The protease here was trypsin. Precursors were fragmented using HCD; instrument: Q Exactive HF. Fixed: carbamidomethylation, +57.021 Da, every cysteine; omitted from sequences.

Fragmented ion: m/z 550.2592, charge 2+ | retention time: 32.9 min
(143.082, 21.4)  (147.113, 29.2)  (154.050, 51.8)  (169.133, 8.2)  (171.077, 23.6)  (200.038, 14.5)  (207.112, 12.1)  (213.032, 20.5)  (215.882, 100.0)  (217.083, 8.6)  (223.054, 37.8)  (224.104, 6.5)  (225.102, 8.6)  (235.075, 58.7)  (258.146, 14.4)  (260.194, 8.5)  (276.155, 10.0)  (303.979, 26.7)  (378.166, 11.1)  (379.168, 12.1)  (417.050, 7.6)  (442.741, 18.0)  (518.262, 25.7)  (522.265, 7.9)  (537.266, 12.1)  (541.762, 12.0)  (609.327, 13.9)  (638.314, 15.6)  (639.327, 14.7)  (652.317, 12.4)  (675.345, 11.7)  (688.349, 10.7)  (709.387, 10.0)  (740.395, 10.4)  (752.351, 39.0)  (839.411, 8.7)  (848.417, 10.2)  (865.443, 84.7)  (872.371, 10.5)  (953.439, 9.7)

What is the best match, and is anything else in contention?
SM(+15.99)LNTNFEK (very strong)

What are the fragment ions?
147.113 (y1); 276.155 (y2); 537.266 (y4); 638.314 (y5); 752.351 (y6); 865.443 (y7); 235.075 (b2); 258.146 (y2-H2O); 848.417 (y7-NH3); 171.077 (b2-CH4SO); 518.262 (p-CH4SO++)

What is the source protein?
Sodium-driven chloride bicarbonate exchanger isoform X1 (slc4a10a, A0AC58GS41), residues 40 to 48.

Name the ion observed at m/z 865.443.
The ion y7 gives the peak at m/z 865.443; it corresponds to the last 7 residues (LNTNFEK), charge 1+.